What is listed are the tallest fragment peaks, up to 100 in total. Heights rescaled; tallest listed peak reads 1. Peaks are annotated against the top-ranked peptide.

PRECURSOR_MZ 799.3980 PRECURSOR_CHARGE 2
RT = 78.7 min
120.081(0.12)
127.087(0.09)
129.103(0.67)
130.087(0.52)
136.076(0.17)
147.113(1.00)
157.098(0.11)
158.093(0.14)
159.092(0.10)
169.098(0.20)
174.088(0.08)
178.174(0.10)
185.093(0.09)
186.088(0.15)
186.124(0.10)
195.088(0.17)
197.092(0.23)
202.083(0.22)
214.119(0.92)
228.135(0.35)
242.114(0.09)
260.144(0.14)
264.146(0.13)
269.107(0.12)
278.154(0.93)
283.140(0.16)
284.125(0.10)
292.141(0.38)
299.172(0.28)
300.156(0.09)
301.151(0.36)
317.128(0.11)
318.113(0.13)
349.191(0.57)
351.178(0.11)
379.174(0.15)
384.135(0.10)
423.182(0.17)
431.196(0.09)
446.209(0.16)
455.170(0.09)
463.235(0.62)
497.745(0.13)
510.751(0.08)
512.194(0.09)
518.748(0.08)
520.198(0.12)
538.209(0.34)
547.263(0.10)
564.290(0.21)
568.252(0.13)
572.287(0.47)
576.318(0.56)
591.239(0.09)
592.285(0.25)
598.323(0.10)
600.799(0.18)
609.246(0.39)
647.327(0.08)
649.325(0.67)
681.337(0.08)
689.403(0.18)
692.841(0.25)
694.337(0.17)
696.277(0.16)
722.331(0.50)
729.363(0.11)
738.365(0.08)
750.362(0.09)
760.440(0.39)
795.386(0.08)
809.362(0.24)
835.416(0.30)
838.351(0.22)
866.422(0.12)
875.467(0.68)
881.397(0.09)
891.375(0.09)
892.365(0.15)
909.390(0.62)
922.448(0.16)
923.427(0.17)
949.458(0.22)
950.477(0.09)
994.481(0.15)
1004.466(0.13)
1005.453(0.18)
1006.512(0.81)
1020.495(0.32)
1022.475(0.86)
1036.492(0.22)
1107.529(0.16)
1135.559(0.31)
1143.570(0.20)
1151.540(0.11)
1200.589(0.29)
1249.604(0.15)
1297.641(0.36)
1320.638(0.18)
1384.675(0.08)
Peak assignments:
m/z 129.103: y(1)-H2O
m/z 130.087: y(1)-NH3
m/z 147.113: y(1)
m/z 157.098: internal SP-CO
m/z 158.093: internal NA-CO
m/z 174.088: internal NS-CO
m/z 185.093: internal SP
m/z 186.088: internal NA
m/z 186.124: a(2)
m/z 195.088: internal GH
m/z 197.092: b(2)-NH3
m/z 202.083: internal NS
m/z 214.119: b(2)
m/z 228.135: internal LN
m/z 242.114: internal SPG
m/z 260.144: y(2)-H2O
m/z 269.107: internal HM
m/z 278.154: y(2)
m/z 283.140: b(3)-H2O
m/z 284.125: b(3)-NH3
m/z 292.141: internal PGH
m/z 299.172: internal LNA
m/z 300.156: internal DAI
m/z 301.151: b(3)
m/z 317.128: internal NAM
m/z 318.113: internal MDA
m/z 349.191: y(3)
m/z 379.174: internal SPGH
m/z 384.135: internal HMD
m/z 423.182: internal PGHM
m/z 431.196: internal MDAI
m/z 446.209: y(4)-NH3
m/z 455.170: internal HMDA
m/z 463.235: y(4)
m/z 538.209: internal PGHMD
m/z 564.290: a(6)
m/z 572.287: y(10) 2+
m/z 576.318: y(5)
m/z 592.285: b(6)
m/z 600.799: y(11) 2+
m/z 609.246: internal PGHMDA
m/z 649.325: y(12) 2+
m/z 689.403: y(6)
m/z 692.841: y(13) 2+
m/z 760.440: y(7)
m/z 838.351: b(8)
m/z 875.467: y(8)
m/z 881.397: a(9)
m/z 891.375: b(9)-H2O
m/z 892.365: b(9)-NH3
m/z 909.390: b(9)
m/z 994.481: a(10)
m/z 1004.466: b(10)-H2O
m/z 1005.453: b(10)-NH3
m/z 1006.512: y(9)
m/z 1022.475: b(10)
m/z 1135.559: b(11)
m/z 1143.570: y(10)
m/z 1200.589: y(11)
m/z 1249.604: b(12)
m/z 1297.641: y(12)
m/z 1320.638: b(13)
m/z 1384.675: y(13)
Possible identities:
1) VNSPGHMDAILNAMK 99%
Chemical formula: C67H112N20O21S2 | Calculated mass: 1596.7752 Da | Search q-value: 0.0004 | Neutral mass: 1596.781 Da | Termini: one end was not made by the enzyme

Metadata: Proteins were cut into peptides with trypsin. Note that the data were acquired on Orbitrap Fusion Lumos with HCD fragmentation.